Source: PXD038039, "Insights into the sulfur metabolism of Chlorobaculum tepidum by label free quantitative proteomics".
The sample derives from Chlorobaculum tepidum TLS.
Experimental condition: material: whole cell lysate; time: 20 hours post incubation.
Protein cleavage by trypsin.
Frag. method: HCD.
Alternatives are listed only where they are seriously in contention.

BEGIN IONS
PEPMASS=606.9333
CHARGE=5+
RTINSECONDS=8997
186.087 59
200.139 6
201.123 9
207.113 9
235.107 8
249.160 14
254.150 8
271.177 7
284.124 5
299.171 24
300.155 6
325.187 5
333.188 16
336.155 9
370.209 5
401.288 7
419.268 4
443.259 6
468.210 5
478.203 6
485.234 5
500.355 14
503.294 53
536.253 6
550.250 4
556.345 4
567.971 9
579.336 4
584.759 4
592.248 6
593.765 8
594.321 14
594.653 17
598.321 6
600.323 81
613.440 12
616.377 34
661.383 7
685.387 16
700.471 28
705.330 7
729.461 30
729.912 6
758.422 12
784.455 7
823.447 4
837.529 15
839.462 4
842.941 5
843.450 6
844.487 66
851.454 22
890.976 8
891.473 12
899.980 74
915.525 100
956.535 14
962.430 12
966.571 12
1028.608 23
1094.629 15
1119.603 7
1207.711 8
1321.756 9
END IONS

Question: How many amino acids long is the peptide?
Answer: Residues: 27.

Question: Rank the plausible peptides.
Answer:
1. LSNKIEVTAYIPGEGHNLQEHSIVLIR (confidence 99%)

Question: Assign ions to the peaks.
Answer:
b2: 201.123
AY-28 internal: 207.113
AY internal: 235.107
y2-17: 271.177
PGE internal: 284.124
TAY internal: 336.155
y3: 401.288
y7^2: 419.268
b4: 443.259
PGEGH internal: 478.203
NLQE internal: 485.234
y4: 500.355
b5: 556.345
y15^3: 567.971
PGEGHN internal: 592.248
y16^3: 600.323
y5: 613.440
y11^2: 661.383
b6: 685.387
y6: 700.471
y12^2: 729.912
y13^2: 758.422
b7: 784.455
y7: 837.529
y15-17^2: 842.941
y15-17^2 isotope: 843.450
y15^2: 851.454
y16-18^2: 890.976
y16-17^2: 891.473
y16^2: 899.980
b9: 956.535
y8: 966.571
y9: 1094.629
b10: 1119.603
y10: 1207.711
y11: 1321.756

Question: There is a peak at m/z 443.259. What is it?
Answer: For m/z 443.259, the assignment is b4: the first 4 residues (LSNK), charge 1+.

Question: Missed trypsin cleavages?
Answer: Missed cleavage count: 1; located after K4.

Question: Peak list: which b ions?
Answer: b2, b4, b5, b6, b7, b9 and b10.

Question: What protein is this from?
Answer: Small ribosomal subunit protein uS12 (rpsL, Q8KAG8), residues 57 to 83.